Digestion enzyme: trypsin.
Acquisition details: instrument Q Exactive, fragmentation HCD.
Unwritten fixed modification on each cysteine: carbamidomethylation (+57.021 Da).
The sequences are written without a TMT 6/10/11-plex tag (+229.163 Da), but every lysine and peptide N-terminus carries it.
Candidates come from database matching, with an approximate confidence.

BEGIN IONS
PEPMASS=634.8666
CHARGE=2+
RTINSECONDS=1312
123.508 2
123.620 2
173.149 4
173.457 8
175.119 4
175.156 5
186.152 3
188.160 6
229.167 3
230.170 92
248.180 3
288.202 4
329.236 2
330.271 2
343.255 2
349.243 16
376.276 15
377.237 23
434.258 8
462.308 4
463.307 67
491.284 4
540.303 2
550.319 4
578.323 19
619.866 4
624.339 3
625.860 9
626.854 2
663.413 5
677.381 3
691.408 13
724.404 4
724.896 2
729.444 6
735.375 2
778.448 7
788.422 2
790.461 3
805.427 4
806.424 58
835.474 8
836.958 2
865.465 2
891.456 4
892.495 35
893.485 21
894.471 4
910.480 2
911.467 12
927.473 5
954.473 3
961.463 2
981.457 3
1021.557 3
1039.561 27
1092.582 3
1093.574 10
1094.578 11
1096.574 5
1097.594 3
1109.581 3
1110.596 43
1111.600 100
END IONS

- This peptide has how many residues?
  It has 8 residues.

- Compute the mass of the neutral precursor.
  A neutral mass of 1267.719 Da follows from (m/z − 1.00728) × 2.

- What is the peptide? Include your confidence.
  * FGGSLDSK | 0.99

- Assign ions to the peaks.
  - 376.276: y1
- 463.307: y2
- 778.448: y5
- 835.474: y6
- 892.495: y7
- 377.237: b1
- 434.258: b2
- 491.284: b3
- 578.323: b4
- 691.408: b5
- 806.424: b6
- 788.422: b6-H2O
- 349.243: a1
- 550.319: a4
- 625.860: p-H2O(2+)
- 230.170: intact tag

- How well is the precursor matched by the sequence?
  A theoretical m/z of 634.8662 puts the error at +0.7 ppm.

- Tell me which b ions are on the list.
  b1, b2, b3, b4, b5 and b6.